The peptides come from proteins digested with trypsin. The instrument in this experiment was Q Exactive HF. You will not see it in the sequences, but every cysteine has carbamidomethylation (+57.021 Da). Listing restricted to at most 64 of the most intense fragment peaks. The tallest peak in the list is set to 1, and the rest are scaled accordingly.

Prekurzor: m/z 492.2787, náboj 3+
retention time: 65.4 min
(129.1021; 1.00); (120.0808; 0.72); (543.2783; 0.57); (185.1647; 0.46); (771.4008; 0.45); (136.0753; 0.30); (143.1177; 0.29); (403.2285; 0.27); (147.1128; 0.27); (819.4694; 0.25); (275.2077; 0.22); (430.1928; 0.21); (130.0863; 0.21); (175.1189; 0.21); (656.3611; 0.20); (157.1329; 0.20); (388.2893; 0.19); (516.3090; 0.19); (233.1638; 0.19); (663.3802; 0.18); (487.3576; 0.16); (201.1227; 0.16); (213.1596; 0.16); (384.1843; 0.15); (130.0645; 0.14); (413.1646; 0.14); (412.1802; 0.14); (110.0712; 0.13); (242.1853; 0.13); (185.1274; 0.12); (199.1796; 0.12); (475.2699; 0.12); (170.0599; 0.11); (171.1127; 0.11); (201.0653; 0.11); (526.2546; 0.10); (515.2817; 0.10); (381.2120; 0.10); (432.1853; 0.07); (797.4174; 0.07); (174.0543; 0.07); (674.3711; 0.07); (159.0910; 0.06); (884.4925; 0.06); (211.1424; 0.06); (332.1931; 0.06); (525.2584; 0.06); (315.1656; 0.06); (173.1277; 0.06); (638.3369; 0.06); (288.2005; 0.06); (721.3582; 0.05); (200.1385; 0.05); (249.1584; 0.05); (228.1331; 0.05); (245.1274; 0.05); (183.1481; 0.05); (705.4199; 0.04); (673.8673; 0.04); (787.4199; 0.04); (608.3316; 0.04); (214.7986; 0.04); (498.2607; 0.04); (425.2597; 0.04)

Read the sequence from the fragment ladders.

The neutral mass of the precursor (m/z 492.2787, 3+) is 1473.814 Da.

Starting from water plus a proton (19.018), the y series reads from the C-terminus:
y1 147.1128: +128.0950 = K
y2 275.2077: +128.0949 = K
y3 388.2893: +113.0816 = L/I
y4 487.3576: +99.0683 = V
y 705.4199: +218.0623 = perhaps A + M(+15.99), or M + S (order unknown)
y 819.4694: +114.0495 = N
Subtracting the last y ion from MH+: 655.35 = an unassigned stretch

b series | from N-terminus | start H+ (1.007):
b2 200.1385: +199.1312 = perhaps A + K (order unknown)
b3 315.1656: +115.0271 = D
b4 430.1928: +115.0272 = D
b5 543.2783: +113.0855 = L/I
b6 656.3611: +113.0828 = L/I

Combined: (199.1312 Da)DDLLN(218.0623 Da)VLKK. These steps give only the mass of each gap. L = Leu or Ile.

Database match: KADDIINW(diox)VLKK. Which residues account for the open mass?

199.1312: KA, 199.132 by calculation
218.0623: W(diox), 218.069 by calculation
Peptide mass: 1473.819 Da (calculated).

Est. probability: 0.90
Peaks accounted for: 129.10 (y1-18); 543.28 (b5); 147.11 (y1); 819.47 (y6); 275.21 (y2); 430.19 (b4); 130.09 (y1-17); 656.36 (b6); 388.29 (y3); 487.36 (y4); 413.16 (b4-17); 412.18 (b4-18); 526.25 (b5-17); 515.28 (a5); 432.19 (internal NW(diox)V); 674.37 (y11^2 M+1); 159.09 (imm. W); 525.26 (b5-18); 315.17 (b3); 200.14 (b2); 705.42 (y5); 673.87 (y11^2)